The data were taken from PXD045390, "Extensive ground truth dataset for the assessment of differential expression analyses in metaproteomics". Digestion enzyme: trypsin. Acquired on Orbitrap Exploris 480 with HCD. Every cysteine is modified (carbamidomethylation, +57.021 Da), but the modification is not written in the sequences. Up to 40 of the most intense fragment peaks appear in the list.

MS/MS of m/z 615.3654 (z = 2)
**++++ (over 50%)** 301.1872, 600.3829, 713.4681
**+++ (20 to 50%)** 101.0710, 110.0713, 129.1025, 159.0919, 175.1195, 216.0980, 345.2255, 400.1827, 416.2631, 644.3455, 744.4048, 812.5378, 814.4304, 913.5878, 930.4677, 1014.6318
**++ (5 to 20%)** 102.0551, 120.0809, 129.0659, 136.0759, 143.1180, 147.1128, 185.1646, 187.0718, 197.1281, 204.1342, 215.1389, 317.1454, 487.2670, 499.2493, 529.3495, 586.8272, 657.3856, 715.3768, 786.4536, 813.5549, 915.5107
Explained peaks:
m/z 175.1195: y1
m/z 600.3829: y6
m/z 713.4681: y7
m/z 812.5378: y8
m/z 913.5878: y9
m/z 1014.6318: y10
m/z 216.0980: b2
m/z 317.1454: b3
m/z 400.1827: b4-H2O
m/z 499.2493: b5-H2O
Proposed sequence: TNTTVIGALALR
Probability: 99%
Modified residues: none
Calculated monoisotopic mass: 1228.7139 Da
Matched intensity: 39%
Bonds covered: 6 of 11
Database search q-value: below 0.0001
Precursor neutral mass: 1228.716 Da
Residues whose order the peaks leave open: T1-N2, G7-L11
Looks chimeric with: VAKDTIADVDASGLWPGK, 3+, precursor 614.99. Ions: y1 147.1128, y2 204.1342, y3 301.1872, y4 487.2670, y7 744.4048, b8 814.4304, y9 930.4677